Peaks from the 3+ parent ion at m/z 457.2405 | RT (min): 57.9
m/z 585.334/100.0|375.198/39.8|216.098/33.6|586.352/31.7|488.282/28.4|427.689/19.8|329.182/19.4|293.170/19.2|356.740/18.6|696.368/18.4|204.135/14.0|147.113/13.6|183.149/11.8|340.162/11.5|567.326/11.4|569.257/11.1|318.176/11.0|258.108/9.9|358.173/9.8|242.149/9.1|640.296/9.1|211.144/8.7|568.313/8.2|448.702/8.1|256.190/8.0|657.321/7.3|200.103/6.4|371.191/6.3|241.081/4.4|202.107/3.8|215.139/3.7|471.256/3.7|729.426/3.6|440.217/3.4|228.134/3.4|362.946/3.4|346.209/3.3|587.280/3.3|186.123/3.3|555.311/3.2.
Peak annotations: 585.334 = y6, 375.198 = y4, 216.098 = b2, 488.282 = y5, 329.182 = b3, 293.170 = y6^2, 696.368 = y7-NH3, 204.135 = y2, 147.113 = y1, 183.149 = PL-CO internal, 569.257 = b5-NH3, 318.176 = y3, 258.108 = QE internal, 358.173 = y4-NH3, 242.149 = LQ internal, 640.296 = b6-NH3, 211.144 = PL internal, 568.313 = y6-NH3, 657.321 = b6, 200.103 = AQ internal, 371.191 = LQE internal, 471.256 = y5-NH3, 440.217 = b4-NH3, 228.134 = NL internal, 186.123 = y2-H2O
First choice: TNLQEAQPLGNGK
Posterior probability: 99%
Modified residues: none
Calculated monoisotopic mass: 1368.6997 Da
Mass error: -0.1 ppm
Share of listed intensity explained: 75%
Bonds covered: 9 of 12
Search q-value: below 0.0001
Protein match: Outer membrane porin F (ompF, P02931)
Position in protein: 219-231
Observed mass: 1368.700 Da
Residues whose order the peaks leave open: T1-N2, Q4-A6

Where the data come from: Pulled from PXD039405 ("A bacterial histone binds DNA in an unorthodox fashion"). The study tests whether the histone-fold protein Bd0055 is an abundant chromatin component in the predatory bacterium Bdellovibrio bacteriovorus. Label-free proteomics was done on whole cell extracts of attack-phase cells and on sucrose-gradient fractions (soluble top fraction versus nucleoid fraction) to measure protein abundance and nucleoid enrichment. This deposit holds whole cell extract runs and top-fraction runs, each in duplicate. Experimental condition: organism: Bdellovibrio bacteriovorus; material: cells; extract: whole cell extract; method: Q Exactive, HCD, 120 min gradient. Protease for the digest: trypsin. Ions fragmented via HCD.